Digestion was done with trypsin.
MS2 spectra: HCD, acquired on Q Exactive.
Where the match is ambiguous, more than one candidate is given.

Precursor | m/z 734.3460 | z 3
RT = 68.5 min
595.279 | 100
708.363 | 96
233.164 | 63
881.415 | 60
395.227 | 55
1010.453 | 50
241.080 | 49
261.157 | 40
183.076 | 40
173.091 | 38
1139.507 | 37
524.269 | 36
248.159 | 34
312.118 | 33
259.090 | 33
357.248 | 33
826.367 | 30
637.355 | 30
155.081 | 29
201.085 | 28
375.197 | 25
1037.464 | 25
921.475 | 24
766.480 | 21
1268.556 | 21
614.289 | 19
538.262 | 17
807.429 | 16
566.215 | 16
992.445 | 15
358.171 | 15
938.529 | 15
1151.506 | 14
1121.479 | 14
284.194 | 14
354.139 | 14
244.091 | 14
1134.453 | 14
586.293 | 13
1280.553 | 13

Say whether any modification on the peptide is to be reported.
No, none.

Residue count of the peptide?
Length: 19 residues.

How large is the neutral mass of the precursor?
2200.016 Da, from (m/z − 1.00728) × 3.

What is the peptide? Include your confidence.
FLSEHPDPNNENVIGYNNK, 99%

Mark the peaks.
a2: 233.164
b2: 261.157
int. SEH: 354.139
y3-NH3: 358.171
y3: 375.197
y4: 538.262
a5: 586.293
y5: 595.279
b5: 614.289
y6: 708.363
y7: 807.429
b7: 826.367
y8: 921.475
b9: 1037.464
b10: 1151.506
b11: 1280.553

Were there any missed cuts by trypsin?
None were missed.

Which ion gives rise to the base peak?
m/z 595.279, ion y5, the last 5 residues (GYNNK), charge 1+.

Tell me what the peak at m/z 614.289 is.
The ion observed at m/z 614.289 is b5. It represents the first 5 residues (FLSEH), charge 1+.

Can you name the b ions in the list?
b2, b5, b7, b9, b10 and b11.